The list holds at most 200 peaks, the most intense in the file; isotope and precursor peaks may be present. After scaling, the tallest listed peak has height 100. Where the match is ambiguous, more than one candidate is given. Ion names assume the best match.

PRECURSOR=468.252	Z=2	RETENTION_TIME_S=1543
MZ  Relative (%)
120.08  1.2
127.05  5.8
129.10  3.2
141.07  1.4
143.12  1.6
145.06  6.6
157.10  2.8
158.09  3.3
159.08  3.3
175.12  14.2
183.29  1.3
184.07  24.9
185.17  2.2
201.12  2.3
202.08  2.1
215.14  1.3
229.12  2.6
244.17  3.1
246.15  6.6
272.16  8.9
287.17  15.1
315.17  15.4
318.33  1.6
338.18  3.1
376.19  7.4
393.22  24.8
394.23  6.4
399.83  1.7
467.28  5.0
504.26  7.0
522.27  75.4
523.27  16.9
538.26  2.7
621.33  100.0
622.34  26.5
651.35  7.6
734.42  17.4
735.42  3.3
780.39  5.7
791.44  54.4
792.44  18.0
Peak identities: 175.12 = y1, 246.15 = y2, 393.22 = y3, 522.27 = y4, 621.33 = y5, 734.42 = y6, 791.44 = y7, 145.06 = b1, 202.08 = b2, 315.17 = b3, 158.09 = y1-NH3, 376.19 = y3-NH3, 504.26 = y4-H2O, 184.07 = b2-H2O, 287.17 = a3, 201.12 = int VE-CO, 229.12 = int VE, 120.08 = immonium F, 394.23 = y3 13C, 523.27 = y4 13C, 622.34 = y5 13C, 735.42 = y6 13C, 792.44 = y7 13C
Shortlist:
1) (carb)-TGLVEFAR - confident
Formula: C41H66N12O13; Theoretical neutral mass: 934.4872 Da; Intensity explained: 88%; Protein: Bifunctional purine biosynthesis protein ATIC (ATIC, P31939); Location: 15-22; Taxon: Homo sapiens; Observed mass: 934.489 Da

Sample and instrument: Material from Homo sapiens was analysed. Sample details: run type: fraction series; strain: HEK293; material: cells; fraction: 04. The protein sample was treated with trypsin for digestion. Acquired with HCD fragmentation.